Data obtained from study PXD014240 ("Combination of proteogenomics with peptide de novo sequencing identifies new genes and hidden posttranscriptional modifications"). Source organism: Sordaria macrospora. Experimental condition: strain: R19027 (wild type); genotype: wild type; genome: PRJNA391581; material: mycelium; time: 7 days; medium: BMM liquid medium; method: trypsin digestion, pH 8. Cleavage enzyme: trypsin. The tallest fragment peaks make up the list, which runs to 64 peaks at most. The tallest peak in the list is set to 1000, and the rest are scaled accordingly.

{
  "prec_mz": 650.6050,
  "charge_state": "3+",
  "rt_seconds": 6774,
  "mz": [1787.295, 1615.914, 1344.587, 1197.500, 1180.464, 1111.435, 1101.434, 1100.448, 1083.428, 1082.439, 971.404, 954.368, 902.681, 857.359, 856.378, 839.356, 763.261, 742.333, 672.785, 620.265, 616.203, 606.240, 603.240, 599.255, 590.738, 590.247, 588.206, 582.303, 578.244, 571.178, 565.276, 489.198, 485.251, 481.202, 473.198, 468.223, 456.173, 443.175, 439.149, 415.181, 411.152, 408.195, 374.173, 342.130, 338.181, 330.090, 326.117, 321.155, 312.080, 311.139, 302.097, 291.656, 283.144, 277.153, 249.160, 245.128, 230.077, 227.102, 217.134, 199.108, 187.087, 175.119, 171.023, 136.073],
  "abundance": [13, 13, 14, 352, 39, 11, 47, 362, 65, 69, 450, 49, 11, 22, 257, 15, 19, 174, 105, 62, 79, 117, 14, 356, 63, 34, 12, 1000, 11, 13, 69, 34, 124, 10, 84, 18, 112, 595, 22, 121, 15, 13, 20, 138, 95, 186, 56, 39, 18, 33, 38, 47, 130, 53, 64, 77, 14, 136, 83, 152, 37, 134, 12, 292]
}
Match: C[Pyro-carbamidomethyl]WLYFPEDNC[Carbamidomethyl]PFYR (75%)
Fragment ions:
mz,ion
136.073,immonium Y
175.119,y1
199.108,internal PE-CO
217.134,internal FP-CO
227.102,internal PE
230.077,internal DN
245.128,internal FP
249.160,internal LY-CO
277.153,internal LY
283.144,y4-NH3++
291.656,y4++
302.097,a2
311.139,internal YF
312.080,b2-H2O
321.155,y2-NH3
330.090,b2
338.181,y2
342.130,internal PED
374.173,internal FPE
408.195,internal YFP
415.181,a3
443.175,b3
456.173,internal PEDN
468.223,y3-NH3
485.251,y3
489.198,internal FPED
565.276,y4-NH3
578.244,a4
582.303,y4
590.247,y9-H2O++
590.738,y9-NH3++
599.255,y9++
606.240,b4
616.203,internal PEDNC[Carbamidomethyl]
672.785,y10++
742.333,y5
839.356,y6-NH3
856.378,y6
971.404,y7
1082.439,y8-H2O
1083.428,y8-NH3
1100.448,y8
1180.464,y9-NH3
1197.500,y9